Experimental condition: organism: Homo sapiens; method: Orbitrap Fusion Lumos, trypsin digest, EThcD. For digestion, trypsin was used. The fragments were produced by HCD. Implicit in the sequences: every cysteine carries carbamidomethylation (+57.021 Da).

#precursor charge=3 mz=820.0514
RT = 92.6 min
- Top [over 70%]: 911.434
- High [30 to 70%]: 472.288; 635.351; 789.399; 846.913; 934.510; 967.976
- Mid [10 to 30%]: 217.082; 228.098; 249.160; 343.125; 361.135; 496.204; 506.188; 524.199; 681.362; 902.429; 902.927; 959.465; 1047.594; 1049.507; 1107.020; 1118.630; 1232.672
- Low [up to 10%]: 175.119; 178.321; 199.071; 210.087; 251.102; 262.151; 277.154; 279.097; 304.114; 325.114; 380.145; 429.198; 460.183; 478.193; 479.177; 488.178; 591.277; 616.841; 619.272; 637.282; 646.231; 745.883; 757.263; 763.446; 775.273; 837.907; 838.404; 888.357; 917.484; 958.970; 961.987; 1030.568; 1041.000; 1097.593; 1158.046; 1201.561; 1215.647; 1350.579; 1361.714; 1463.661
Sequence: GSTDYIEDSEENALNGKYPLSR (almost certain, 99%)
Chemical formula: C104H160N28O41
Precursor mass error: +1.1 ppm
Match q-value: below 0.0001
Observed mass: 2457.132 Da
Order not shown by the fragments: G1-T3, N15-G16, P19-L20
Fragment assignments:
ion	m/z
y16++	911.43
y17++	967.98
y4	472.29
y8	934.51
y15++	846.91
y5	635.35
y14++	789.40
y16-NH3++	902.93
y9	1047.59
y18++	1049.51
b5	524.20
y16-H2O++	902.43
b4	361.14
y19++	1107.02
y11	1232.67
y10	1118.63
b4-H2O	343.13
b3-H2O	228.10
a5	496.20
b5-H2O	506.19
int(YI-CO)	249.16
int(TD)	217.08
y12++	681.36
y17-NH3++	959.47
int(TDY)	380.15
y12	1361.71
y15-NH3++	838.40
int(DY)	279.10
y13++	745.88
y11++	616.84
b6	637.28
y1	175.12
y8-NH3	917.48
int(DY-CO)	251.10
y2	262.15
int(TD-H2O)	199.07
y6	763.45
b6-H2O	619.27
y18-NH3++	1041.00
y9-NH3	1030.57
y15-H2O++	837.91
y17-H2O++	958.97
int(YI)	277.15
y11-NH3	1215.65
int(STD)	304.11